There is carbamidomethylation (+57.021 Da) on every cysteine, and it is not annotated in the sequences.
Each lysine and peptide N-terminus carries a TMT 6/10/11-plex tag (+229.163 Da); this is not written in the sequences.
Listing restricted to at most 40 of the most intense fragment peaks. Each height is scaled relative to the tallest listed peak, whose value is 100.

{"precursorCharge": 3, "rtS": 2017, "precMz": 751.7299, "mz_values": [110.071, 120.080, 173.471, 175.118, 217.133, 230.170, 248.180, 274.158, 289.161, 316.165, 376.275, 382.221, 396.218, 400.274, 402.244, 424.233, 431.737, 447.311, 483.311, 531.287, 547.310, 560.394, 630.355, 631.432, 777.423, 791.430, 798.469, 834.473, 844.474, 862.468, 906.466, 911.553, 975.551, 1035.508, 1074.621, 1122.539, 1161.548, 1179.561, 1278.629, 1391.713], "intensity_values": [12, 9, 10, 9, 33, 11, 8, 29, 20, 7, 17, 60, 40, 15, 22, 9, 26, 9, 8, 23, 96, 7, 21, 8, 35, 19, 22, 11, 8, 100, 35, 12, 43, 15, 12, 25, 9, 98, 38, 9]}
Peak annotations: y1 +R = 175.12, y3 +GG = 289.16, y4 +I = 402.24, y5 +E = 531.29, y6 +V = 630.36, y7 +F = 777.42, y8 +E = 906.47, y9 +E = 1035.51, y10 +S = 1122.54, y11 +G = 1179.56, y12 +V = 1278.63, y13 +I = 1391.71, b2 +GL = 400.27, b3 +M[+15.9949] = 547.31, b5 +PF = 791.43, b6 +A = 862.47, b7 +I = 975.55, b8 +V = 1074.62, y11-H2O = 1161.55, b3-CH4SO = 483.31, b6-CH4SO = 798.47, b7-CH4SO = 911.55, a6 = 834.47, internal-PFA = 316.17, immonium F = 120.08, tag ion = 230.17
Possible sequences: {"GLM[+15.9949]PFAIVGSEEFVEIGGR": "99%"}
PTMs: oxidation on M3 | Elemental formula: C99[13C]4H162N23[15N]O30S | Theoretical neutral mass: 2252.1714 Da | Mass error: -1.6 ppm | Share of listed intensity explained: 72% | Protein: Septin-type G domain-containing protein (CTHT_0011000, G0S0R8) | Protein positions: 219-237 | Species: Chaetomium thermophilum | Measured neutral mass: 2252.168 Da

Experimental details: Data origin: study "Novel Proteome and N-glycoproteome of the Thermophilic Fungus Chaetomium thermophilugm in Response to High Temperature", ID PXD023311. Species of origin: Thermochaetoides thermophila. Sample conditions: strain: CGMCC 3.17990; material: mycelium; medium: CCM medium; time: 3 days growth; temperature: 30, 50 and 55 °C mixed in one TMT set; fraction: 3. The protease used was trypsin. Acquisition: HCD on Q Exactive Plus.